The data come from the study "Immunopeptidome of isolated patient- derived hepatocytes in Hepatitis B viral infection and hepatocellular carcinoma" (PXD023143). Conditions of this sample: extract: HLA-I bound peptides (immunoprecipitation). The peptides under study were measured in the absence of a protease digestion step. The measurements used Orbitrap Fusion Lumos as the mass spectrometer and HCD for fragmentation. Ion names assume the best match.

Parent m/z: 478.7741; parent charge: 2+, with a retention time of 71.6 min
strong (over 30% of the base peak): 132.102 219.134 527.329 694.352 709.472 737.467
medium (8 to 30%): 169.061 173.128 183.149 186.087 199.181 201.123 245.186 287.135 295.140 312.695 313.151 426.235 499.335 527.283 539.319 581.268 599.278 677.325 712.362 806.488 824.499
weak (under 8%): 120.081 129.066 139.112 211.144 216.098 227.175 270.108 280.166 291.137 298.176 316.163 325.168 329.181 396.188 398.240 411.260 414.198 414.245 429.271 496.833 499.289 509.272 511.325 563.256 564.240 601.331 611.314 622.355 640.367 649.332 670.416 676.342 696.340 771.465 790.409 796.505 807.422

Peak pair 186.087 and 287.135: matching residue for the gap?
Gap 101.048: threonine (T), residue mass 101.048.

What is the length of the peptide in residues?
9 residues in total.

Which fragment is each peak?
y1 (132.102) | b2-NH3 (169.061) | b2 (186.087) | y2-H2O (227.175) | y2 (245.186) | b3-NH3 (270.108) | b3 (287.135) | int(PSQ-H2O) (295.140) | int(PSQ) (313.151) | int(SQL) (329.181) | int(QTPS) (414.198) | int(PSQL) (426.235) | int(PSQLL) (539.319) | b6-H2O (581.268) | b6 (599.278) | y6 (670.416) | b7-H2O (694.352) | b7 (712.362) | y7 (771.465)

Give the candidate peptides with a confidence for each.
GQTPSQLLI
How sure: high

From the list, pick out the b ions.
b2, b3, b6 and b7.

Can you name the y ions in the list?
y1, y2, y6 and y7.